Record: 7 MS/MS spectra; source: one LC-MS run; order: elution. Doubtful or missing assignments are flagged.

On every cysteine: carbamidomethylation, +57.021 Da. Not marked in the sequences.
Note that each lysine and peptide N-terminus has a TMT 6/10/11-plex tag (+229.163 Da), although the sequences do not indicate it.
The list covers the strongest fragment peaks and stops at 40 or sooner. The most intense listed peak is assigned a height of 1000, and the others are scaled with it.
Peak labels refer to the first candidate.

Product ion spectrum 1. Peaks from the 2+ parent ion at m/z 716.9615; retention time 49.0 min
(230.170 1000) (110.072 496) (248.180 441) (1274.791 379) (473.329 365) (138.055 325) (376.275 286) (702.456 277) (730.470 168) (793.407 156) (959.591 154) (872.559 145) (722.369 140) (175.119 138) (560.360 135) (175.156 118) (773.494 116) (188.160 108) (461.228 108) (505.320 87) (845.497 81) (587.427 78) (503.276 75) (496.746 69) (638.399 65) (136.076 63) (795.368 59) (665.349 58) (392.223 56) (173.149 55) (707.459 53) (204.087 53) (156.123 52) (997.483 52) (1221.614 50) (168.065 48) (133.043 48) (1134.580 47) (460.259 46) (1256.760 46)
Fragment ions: cleaved tag (230.170), y1 (376.275), y2 (473.329), y3 (560.360), b1 (587.427), b2 (702.456), prec-H2O^2 (707.459), y5 (730.470), b3 (773.494), y6 (845.497), b4 (872.559), b5 (959.591)
Possible peptides:
- KDAVSPK with an M+1 precursor	0.99
Order taken from the database: none

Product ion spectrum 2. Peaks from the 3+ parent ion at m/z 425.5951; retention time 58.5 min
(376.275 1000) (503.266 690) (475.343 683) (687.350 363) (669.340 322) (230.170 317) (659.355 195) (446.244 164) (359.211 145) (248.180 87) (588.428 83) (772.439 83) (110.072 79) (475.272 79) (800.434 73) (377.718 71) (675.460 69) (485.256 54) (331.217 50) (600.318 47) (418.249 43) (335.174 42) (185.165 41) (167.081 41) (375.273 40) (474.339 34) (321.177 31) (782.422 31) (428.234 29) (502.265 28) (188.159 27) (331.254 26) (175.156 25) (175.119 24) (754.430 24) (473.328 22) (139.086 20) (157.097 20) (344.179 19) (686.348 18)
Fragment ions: cleaved tag (230.170), a1 (331.217), b1 (359.211), y1 (376.275), a2 (418.249), b2-H2O (428.234), b2 (446.244), a3 (475.272), y2 (475.343), b3-H2O (485.256), b3 (503.266), y3 (588.428), b4 (600.318), a5 (659.355), b5-H2O (669.340), y4 (675.460), b5 (687.350), a6 (772.439), b6-H2O (782.422), b6 (800.434)
Possible peptides:
- ESGPSLVK	0.99
Order taken from the database: none

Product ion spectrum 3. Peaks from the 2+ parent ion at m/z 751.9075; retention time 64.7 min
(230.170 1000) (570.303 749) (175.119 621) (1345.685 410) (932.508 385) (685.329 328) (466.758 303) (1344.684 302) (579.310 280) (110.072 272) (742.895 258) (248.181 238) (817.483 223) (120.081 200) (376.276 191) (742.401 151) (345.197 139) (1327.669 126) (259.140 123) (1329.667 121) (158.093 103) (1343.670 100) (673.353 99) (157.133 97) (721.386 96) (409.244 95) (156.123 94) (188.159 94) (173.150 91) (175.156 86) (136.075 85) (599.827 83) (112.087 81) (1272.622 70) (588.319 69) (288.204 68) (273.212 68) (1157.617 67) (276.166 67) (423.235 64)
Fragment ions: imm R-NH3 (112.087), imm F (120.081), y1-NH3 (158.093), y1 (175.119), cleaved tag (230.170), y2-NH3 (259.140), y2 (276.166), b1 (345.197), y3 (423.235), b4^2 (466.758), y4 (570.303), y7^2 (579.310), internal-KDD (588.319), y5 (685.329), prec-H2O^2 (742.401), prec-NH3^2 (742.895), b3 (817.483), b4 (932.508), y7 (1157.617)
Possible peptides:
- DKDDFFTR with an M+1 precursor	0.99
Order taken from the database: K2-D3

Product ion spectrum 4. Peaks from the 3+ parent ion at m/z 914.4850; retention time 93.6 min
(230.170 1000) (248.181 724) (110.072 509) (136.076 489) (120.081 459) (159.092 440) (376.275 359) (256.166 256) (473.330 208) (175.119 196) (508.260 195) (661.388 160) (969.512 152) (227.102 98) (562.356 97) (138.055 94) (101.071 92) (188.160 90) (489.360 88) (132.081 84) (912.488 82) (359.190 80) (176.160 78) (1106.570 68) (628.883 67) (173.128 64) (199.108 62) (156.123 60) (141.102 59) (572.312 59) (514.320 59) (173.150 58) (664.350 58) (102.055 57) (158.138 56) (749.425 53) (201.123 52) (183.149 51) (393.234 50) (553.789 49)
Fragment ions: imm Q (101.071), imm H (110.072), imm F (120.081), imm Y (136.076), imm W (159.092), y1 (175.119), cleaved tag (230.170), b3 (514.320), y12^2 (553.789), b4 (661.388), y10 (912.488), y11 (969.512), y12 (1106.570)
Possible peptides:
- LGNFPWQAYTNIHGPGGGALLGDR with an M+1 precursor	0.80

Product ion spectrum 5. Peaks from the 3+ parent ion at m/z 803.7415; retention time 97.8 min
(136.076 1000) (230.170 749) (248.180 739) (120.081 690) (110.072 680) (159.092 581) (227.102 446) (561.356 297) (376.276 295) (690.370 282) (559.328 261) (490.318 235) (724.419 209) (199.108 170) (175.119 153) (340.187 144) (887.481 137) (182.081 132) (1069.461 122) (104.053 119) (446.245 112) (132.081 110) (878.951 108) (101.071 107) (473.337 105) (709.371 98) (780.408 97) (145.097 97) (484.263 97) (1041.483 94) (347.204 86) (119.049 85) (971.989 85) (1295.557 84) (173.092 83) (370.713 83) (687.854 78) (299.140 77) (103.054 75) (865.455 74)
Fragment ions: imm Q (101.071), imm F (120.081), imm Y (136.076), imm W (159.092), y1 (182.081), cleaved tag (230.170), b10^2 (687.854), b5 (709.371), b6 (780.408), b14^2 (878.951), b15^2 (971.989)
Possible peptides:
- SSAYAAFQYRPPSTWLTAY	0.70

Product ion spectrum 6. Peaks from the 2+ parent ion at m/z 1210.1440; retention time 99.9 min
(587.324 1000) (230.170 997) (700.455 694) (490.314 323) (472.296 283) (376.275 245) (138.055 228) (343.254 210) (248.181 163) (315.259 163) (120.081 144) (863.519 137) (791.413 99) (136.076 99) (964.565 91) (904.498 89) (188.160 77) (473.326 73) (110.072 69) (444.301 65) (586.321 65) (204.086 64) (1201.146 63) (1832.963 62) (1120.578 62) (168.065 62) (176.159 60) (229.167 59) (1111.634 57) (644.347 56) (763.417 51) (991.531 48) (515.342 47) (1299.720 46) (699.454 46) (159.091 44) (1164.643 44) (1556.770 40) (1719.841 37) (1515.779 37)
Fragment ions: imm F (120.081), imm Y (136.076), cleaved tag (230.170), a1 (315.259), b1 (343.254), y1 (376.275), a2 (444.301), b2 (472.296), y2 (490.314), b3 (587.324), b4 (644.347), y4 (700.455), a5 (763.417), b5 (791.413), y5 (863.519), b6 (904.498), y6 (964.565), b7 (991.531), y7 (1111.634), b8 (1120.578), prec-H2O^2 (1201.146), y9 (1299.720), y11 (1515.779), b12 (1556.770), b13 (1719.841), y14 (1832.963)
Possible peptides:
- IEN(+0.98)GFLSESTFTYPLNK	0.99
Order taken from the database: S9-T10, P14-L15

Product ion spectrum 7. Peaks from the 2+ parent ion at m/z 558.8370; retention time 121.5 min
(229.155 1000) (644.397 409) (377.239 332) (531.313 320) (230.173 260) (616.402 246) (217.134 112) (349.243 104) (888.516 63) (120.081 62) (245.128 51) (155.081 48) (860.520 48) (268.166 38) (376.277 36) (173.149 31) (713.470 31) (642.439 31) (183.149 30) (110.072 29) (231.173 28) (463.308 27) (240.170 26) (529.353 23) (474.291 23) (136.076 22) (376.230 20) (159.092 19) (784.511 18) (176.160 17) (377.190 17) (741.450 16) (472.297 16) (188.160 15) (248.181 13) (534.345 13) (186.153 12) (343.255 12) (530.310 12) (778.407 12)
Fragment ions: imm F (120.081), internal-PG (155.081), internal-PF-CO (217.134), y2 (229.155), internal-PF (245.128), internal-PGI (268.166), a1 (349.243), b1 (377.239), b2 (474.291), b3 (531.313), a4 (616.402), b4 (644.397), b5 (741.450), a6 (860.520), b6 (888.516)
Possible peptides:
- FPGIPFPL	0.98
Order taken from the database: P7-L8

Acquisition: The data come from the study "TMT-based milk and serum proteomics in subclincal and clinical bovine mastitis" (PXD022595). Derived from Bos taurus. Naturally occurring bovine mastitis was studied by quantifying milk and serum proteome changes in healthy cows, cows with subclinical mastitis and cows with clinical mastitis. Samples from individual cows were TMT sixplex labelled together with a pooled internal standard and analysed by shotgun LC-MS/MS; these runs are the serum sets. Experimental condition: material: serum. The digesting enzyme was trypsin. The mass spectrometer was Q Exactive.